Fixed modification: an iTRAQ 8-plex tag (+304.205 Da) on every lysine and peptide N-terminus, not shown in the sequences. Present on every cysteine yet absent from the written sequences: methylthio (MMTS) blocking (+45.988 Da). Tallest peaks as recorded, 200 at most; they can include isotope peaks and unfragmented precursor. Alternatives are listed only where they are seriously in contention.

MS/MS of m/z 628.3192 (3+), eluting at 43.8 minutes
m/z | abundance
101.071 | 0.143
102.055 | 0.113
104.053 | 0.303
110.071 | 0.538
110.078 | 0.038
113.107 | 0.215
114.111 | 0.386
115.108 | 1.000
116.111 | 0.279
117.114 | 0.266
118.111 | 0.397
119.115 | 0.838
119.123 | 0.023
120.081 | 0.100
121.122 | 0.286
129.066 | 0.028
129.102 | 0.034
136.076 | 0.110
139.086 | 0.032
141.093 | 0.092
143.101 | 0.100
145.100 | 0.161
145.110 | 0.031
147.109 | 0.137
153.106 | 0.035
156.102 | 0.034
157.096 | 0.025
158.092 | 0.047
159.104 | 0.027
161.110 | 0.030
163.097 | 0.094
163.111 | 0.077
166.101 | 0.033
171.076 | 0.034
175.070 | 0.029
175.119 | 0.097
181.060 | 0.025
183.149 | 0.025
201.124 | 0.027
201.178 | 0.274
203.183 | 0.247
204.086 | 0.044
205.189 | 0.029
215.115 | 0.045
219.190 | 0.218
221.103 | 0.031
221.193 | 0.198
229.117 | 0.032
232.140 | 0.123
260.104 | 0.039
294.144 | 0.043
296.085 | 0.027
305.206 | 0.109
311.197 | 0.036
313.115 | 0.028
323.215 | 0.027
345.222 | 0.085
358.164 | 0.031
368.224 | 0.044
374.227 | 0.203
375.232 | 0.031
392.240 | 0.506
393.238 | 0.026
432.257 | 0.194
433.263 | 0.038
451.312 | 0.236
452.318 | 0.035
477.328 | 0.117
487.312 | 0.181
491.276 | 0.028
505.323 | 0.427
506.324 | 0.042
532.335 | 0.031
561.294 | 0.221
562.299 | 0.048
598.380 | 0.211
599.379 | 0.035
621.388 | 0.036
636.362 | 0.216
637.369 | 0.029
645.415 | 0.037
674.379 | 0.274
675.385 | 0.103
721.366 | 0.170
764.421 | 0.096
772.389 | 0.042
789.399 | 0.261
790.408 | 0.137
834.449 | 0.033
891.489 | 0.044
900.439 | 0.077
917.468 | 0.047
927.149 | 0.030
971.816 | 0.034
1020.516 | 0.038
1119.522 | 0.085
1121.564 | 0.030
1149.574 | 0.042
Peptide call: SIMQN(deam)SQN(deam)LESIGR [90%]
Molecular formula: C70[13C]7H131N22[15N]O29S
Calculated monoisotopic mass: 1881.9409 Da
Mass error: -2.7 ppm
Intensity explained: 63%
Bond coverage: 12 of 13
Protein match: Tissue-type plasminogen activator (Plat, A0A0V1JRY1)
Location: 355-368
Taxon: Trichinella pseudospiralis
Observed mass: 1881.936 Da
Order not fixed by the main ion series: N5-S6
Matched peaks:
175.119,y1
232.140,y2
345.222,y3
432.257,y4
561.294,y5
674.379,y6
789.399,y7
917.468,y8
1119.522,y10
392.240,b1
505.323,b2
636.362,b3
764.421,b4
158.092,y1-NH3
215.115,y2-NH3
772.389,y7-NH3
900.439,y8-NH3
487.312,b2-H2O
477.328,a2
201.124,SI internal
229.117,N(deam)L internal
260.104,MQ internal
101.071,imm(Q)
102.055,imm(E)
104.053,imm(M)
113.107,reporter
114.111,reporter
115.108,reporter
116.111,reporter
117.114,reporter
118.111,reporter
119.115,reporter
121.122,reporter
433.263,y4 isotope
506.324,b2 isotope
562.299,y5 isotope
637.369,b3 isotope
675.385,y6 isotope
790.408,y7 isotope

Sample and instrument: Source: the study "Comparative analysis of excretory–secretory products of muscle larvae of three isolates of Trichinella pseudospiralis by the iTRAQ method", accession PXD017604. The sample was taken from Trichinella pseudospiralis. Conditions of this sample: material: excretory-secretory products of muscle larvae; time: muscle larva stage; isolates mixed: USA, Australia, Russia (2 channels each). Enzyme: trypsin. The data come from Q Exactive.